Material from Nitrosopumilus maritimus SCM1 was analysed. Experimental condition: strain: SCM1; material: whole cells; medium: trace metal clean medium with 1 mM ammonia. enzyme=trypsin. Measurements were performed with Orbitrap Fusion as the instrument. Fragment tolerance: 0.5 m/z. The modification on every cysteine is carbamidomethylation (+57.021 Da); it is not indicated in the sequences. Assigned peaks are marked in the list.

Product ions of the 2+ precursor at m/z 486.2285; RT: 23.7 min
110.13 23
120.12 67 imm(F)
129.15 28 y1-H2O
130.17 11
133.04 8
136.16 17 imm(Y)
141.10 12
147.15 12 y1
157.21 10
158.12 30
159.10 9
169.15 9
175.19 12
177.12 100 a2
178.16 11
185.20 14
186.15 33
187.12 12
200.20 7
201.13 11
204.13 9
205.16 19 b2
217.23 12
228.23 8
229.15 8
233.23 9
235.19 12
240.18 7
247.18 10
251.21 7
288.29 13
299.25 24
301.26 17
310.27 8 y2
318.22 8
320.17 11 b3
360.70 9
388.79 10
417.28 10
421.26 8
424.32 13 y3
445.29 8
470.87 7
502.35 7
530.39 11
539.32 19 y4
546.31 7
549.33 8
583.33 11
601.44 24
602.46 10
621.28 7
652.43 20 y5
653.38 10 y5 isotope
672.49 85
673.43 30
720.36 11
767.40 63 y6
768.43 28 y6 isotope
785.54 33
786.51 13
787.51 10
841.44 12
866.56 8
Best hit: GFDLDNYK (99%)
Elemental formula: C44H62N10O15
Mass error: +2.9 ppm
Bond coverage: 6 of 7
Measured neutral mass: 970.442 Da
Order taken from the database: G1-F2